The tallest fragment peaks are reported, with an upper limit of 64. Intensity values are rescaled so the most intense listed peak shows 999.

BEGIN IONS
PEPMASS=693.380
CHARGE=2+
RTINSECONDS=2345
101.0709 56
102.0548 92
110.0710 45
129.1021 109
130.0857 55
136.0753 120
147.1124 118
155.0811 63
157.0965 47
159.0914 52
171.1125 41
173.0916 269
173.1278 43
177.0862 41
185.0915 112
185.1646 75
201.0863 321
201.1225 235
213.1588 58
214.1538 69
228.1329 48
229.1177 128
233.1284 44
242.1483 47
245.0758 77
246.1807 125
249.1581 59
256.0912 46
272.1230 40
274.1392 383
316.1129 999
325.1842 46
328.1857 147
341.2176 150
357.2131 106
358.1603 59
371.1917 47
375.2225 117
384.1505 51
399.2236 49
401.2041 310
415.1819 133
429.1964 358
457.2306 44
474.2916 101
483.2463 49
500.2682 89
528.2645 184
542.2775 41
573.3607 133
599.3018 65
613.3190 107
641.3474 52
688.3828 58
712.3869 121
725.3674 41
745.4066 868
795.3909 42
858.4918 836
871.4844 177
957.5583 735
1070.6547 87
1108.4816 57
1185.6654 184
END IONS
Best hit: AEDIVLGDVVEVK (99%)
Modifications: none | Theoretical neutral mass: 1384.7450 Da | Protein's organism: Nezara viridula | Measured neutral mass: 1384.745 Da | Residues the ladder does not order: A1-E2
Fragment matches: 147.11 = y1 +K; 246.18 = y2 +V; 375.22 = y3 +E; 474.29 = y4 +V; 573.36 = y5 +V; 688.38 = y6 +D; 745.41 = y7 +G; 858.49 = y8 +L; 957.56 = y9 +V; 1185.67 = y11 +DI; 201.09 = b2 +AE; 316.11 = b3 +D; 429.20 = b4 +I; 528.26 = b5 +V; 641.35 = b6 +L; 129.10 = y1-H2O; 130.09 = y1-NH3; 357.21 = y3-H2O; 795.39 = b8-H2O; 173.09 = a2; 401.20 = a4; 500.27 = a5; 171.11 = internal LG; 185.16 = internal IV-CO; 201.12 = internal DI-CO; 213.16 = internal IV; 229.12 = internal DI; 245.08 = internal ED; 272.12 = internal GDV; 328.19 = internal DIV; 358.16 = internal EDI; 371.19 = internal GDVV; 457.23 = internal EDIV; 102.05 = immonium E

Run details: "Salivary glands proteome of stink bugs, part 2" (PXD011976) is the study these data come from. The biological material was derived from Nezara viridula. Sample details: material: salivary glands; sex and stage: mature female; extract: soluble protein extract, trypsin digest. The peptides come from proteins digested with trypsin. For these measurements the instrument was Q Exactive Plus.